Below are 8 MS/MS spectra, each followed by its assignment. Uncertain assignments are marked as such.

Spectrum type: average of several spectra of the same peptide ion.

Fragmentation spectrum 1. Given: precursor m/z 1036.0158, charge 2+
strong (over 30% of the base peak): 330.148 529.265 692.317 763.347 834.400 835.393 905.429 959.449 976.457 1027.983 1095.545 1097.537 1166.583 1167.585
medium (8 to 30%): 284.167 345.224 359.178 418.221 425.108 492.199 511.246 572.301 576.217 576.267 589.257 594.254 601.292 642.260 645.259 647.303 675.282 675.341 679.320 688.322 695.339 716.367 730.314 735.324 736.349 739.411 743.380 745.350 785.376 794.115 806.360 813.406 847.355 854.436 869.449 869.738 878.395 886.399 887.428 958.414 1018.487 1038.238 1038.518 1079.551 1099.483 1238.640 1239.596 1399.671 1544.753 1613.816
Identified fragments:
- 345.224: y3 +VAR
- 854.436: y7
- 1095.545: y10 +PGS
- 1166.583: y11 +A
- 1613.816: y16
- 529.265: b5
- 692.317: b6 +Y
- 763.347: b7 +A
- 834.400: b8 +A
- 905.429: b9 +A
- 976.457: b10 +A
- 511.246: b5-H2O
- 675.282: b6-NH3
- 745.350: b7-H2O
- 887.428: b9-H2O
- 959.449: b10-NH3
- 492.199: EQAY internal
- 835.393: b8 isotope
Peptide: VTEQAYAAAAPGSFQYAVAR (fairly confident)
Elemental formula: C93H139N25O29; Calculated monoisotopic mass: 2070.0171 Da; Bonds covered: 9 of 19

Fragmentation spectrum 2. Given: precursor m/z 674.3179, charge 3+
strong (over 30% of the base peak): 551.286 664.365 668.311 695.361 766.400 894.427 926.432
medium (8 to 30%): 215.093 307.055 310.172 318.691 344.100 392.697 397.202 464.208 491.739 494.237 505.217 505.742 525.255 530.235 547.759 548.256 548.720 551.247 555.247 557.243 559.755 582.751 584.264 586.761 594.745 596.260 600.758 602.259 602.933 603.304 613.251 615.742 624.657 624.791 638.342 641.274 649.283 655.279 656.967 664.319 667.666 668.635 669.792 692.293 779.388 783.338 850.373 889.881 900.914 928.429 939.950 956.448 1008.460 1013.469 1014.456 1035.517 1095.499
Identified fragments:
- 397.202: y3 +YSK
- 525.255: y4 +Q
- 638.342: y5 +L
- 695.361: y6 +G
- 766.400: y7 +A
- 926.432: y8 +C(+57.02)
- 1013.469: y9 +S
- 551.286: b5
- 664.365: b6 +L
- 779.388: b7 +N(+0.98)
- 894.427: b8 +D
- 1008.460: b9 +N
- 1095.499: b10 +S
- 548.256: b10²⁺
- 692.293: b13²⁺ +C(+57.02)AG
- 555.247: y10-H2O²⁺
- 613.251: y11-NH3²⁺
- 655.279: b12-NH3²⁺
- 668.311: precursor-H2O³⁺
- 668.635: precursor-NH3³⁺
- 1014.456: y9 isotope
Peptide: VTHVNLN(+0.98)DNSC(+57.02)AGLQYSK (confident)
Elemental formula: C84H133N25O31S; Calculated monoisotopic mass: 2019.9320 Da; Bonds covered: 11 of 17

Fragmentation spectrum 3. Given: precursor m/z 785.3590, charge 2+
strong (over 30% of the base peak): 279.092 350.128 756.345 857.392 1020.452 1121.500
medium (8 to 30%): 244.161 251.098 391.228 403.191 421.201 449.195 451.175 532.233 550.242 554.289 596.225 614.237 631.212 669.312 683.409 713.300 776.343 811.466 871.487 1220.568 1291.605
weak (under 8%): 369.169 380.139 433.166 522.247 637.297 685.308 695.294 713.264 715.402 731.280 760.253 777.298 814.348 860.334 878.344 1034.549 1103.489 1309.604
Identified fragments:
- 244.161: y2 +PK
- 391.228: y3 +F
- 554.289: y4 +Y
- 669.312: y5 +D
- 756.345: y6 +S
- 857.392: y7 +T
- 1020.452: y8 +Y
- 1121.500: y9 +T
- 1220.568: y10 +V
- 1291.605: y11 +A
- 279.092: b2 +YD
- 350.128: b3 +A
- 449.195: b4 +V
- 550.242: b5 +T
- 713.300: b6 +Y
- 814.348: b7 +T
- 1103.489: y9-H2O
- 637.297: y11-H2O²⁺
- 532.233: b5-H2O
- 695.294: b6-H2O
- 251.098: a2
- 421.201: a4
- 522.247: a5
- 685.308: a6
- 776.343: precursor-H2O²⁺
Peptide: YDAVTYTSDYFPK (confident)
Elemental formula: C74H100N14O24; Calculated monoisotopic mass: 1568.7035 Da; Bonds covered: 10 of 12

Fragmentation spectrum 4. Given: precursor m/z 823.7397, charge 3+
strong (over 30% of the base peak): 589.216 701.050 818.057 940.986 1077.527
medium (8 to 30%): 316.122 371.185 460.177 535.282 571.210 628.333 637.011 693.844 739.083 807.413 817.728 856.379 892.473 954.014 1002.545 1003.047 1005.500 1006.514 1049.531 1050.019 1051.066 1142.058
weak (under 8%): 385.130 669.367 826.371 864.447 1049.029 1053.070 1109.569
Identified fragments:
- 535.282: y5
- 693.844: y14²⁺
- 807.413: y17²⁺ +GAV
- 892.473: y19²⁺ +GL
- 940.986: y20²⁺ +P
- 1005.500: y21²⁺ +E
- 1049.029: y22²⁺ +S
- 1077.527: y23²⁺ +G
- 1142.058: y24²⁺ +E
- 316.122: b2 +WE
- 460.177: b4 +GS
- 589.216: b5 +E
- 856.379: b8 +PGL
- 571.210: b5-H2O
- 817.728: precursor-H2O³⁺
- 818.057: precursor-NH3³⁺
- 1049.531: y22²⁺ isotope
- 1050.019: y22²⁺ 2nd isotope
Peptide: WEGSEPGLGAVATGSHVDAIPFSGK (fairly confident)
Elemental formula: C110H165N29O36; Calculated monoisotopic mass: 2468.1972 Da; Bonds covered: 9 of 24

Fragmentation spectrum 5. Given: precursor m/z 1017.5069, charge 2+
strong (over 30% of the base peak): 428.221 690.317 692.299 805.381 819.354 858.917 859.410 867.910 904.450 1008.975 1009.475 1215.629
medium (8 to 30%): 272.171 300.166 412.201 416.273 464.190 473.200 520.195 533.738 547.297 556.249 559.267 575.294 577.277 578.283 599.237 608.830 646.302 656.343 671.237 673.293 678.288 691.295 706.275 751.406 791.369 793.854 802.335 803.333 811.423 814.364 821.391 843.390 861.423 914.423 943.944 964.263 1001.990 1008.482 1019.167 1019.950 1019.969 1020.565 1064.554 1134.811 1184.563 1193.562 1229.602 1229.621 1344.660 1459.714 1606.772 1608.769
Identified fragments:
- 464.190: y4
- 577.277: y5 +L
- 692.299: y6 +D
- 805.381: y7 +L
- 904.450: y8 +V
- 1215.629: y11 +PTL
- 1344.660: y12 +E
- 1459.714: y13 +D
- 1606.772: y14 +F
- 867.910: y15²⁺ +Q
- 300.166: b2 +WI
- 428.221: b3 +Q
- 575.294: b4 +F
- 690.317: b5 +D
- 819.354: b6 +E
- 1229.621: b10
- 559.267: y5-H2O
- 858.917: y15-H2O²⁺
- 859.410: y15-NH3²⁺
- 673.293: b5-NH3
- 802.335: b6-NH3
- 272.171: a2
- 547.297: a4
- 791.369: a6
- 1008.482: precursor-H2O²⁺
- 1008.975: precursor-NH3²⁺
- 520.195: QFDE internal
- 803.333: b6-NH3 isotope
- 1009.475: precursor-NH3²⁺ isotope
Peptide: WIQFDEPTLVLDLDSDK (confident)
Elemental formula: C93H140N20O31; Calculated monoisotopic mass: 2032.9993 Da; Bonds covered: 10 of 16

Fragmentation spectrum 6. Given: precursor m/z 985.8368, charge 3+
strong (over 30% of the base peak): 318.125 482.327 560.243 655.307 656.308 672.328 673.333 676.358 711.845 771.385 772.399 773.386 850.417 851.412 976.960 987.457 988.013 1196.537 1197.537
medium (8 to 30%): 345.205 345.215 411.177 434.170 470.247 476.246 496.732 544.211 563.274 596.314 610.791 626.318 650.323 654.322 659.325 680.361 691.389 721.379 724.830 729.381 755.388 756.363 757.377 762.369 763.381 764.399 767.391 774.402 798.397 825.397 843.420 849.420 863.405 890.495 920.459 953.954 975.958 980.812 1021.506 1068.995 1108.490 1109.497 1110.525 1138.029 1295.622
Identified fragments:
- 345.215: y3 +GLR
- 596.314: y5 +NH
- 1068.995: y19²⁺
- 482.327: b5
- 890.495: b9
Peptide: VVGILEAHAADFVTVDVLDEEHNHGLR (tentative)

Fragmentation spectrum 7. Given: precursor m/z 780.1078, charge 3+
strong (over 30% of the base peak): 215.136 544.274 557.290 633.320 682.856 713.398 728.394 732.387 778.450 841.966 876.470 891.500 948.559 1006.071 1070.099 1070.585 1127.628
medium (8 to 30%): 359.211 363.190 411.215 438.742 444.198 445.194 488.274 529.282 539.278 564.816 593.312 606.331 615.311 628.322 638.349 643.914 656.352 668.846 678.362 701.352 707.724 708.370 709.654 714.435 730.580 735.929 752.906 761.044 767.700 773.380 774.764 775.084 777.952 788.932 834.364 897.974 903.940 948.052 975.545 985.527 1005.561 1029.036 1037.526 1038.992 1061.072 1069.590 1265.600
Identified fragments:
- 1127.628: y10
- 777.952: y14²⁺
- 841.966: y15²⁺ +Q
- 891.500: y16²⁺ +V
- 948.052: y17²⁺ +L
- 1005.561: y18²⁺ +D
- 1069.590: y19²⁺ +Q
- 713.398: y19³⁺
- 444.198: b4
- 557.290: b5 +L
- 656.352: b6 +V
- 606.331: b11²⁺
- 1061.072: y19-NH3²⁺
- 539.278: b5-H2O
- 638.349: b6-H2O
- 1037.526: b10-H2O
- 948.559: y17²⁺ isotope
- 1006.071: y18²⁺ isotope
- 1070.099: y19²⁺ isotope
- 1070.585: y19²⁺ 2nd isotope
Peptide: TVQDLVQSALRPQDLTVTVVR (fairly confident)
Elemental formula: C101H176N30O33; Calculated monoisotopic mass: 2337.3016 Da; Bonds covered: 7 of 20

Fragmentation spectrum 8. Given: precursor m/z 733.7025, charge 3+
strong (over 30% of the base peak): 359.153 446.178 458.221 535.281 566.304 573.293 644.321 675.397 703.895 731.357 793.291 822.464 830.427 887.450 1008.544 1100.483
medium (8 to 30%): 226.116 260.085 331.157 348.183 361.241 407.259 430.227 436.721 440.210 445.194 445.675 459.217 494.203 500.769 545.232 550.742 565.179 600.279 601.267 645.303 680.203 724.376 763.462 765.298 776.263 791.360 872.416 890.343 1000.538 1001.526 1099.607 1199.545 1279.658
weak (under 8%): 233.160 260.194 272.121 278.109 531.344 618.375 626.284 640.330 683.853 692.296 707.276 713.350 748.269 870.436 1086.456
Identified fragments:
- 348.183: y4
- 573.293: y6 +PQ
- 644.321: y7 +A
- 731.357: y8 +S
- 830.427: y9 +V
- 887.450: y10 +G
- 1000.538: y11 +I
- 500.769: y11²⁺
- 1099.607: y12 +V
- 703.895: y15²⁺ +PPL
- 278.109: b2 +YN
- 565.179: b5 +DGD
- 680.203: b6 +D
- 793.291: b7 +I
- 890.343: b8 +P
- 1100.483: b10 +PL
- 1199.545: b11 +V
- 331.157: y4-NH3
- 458.221: y5-H2O
- 459.217: y5-NH3
- 713.350: y8-H2O
- 870.436: y10-NH3
- 776.263: b7-NH3
- 765.298: a7
- 226.116: PQ internal
- 407.259: PPLV internal
- 1001.526: y11 isotope
Peptide: YNDGDDIPPLVIGVSAPQGSGK (confident)
Elemental formula: C96H151N25O34; Calculated monoisotopic mass: 2198.0855 Da; Bonds covered: 13 of 21

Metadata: This sample is of Zea mays origin. Peptide fragmentation: CID.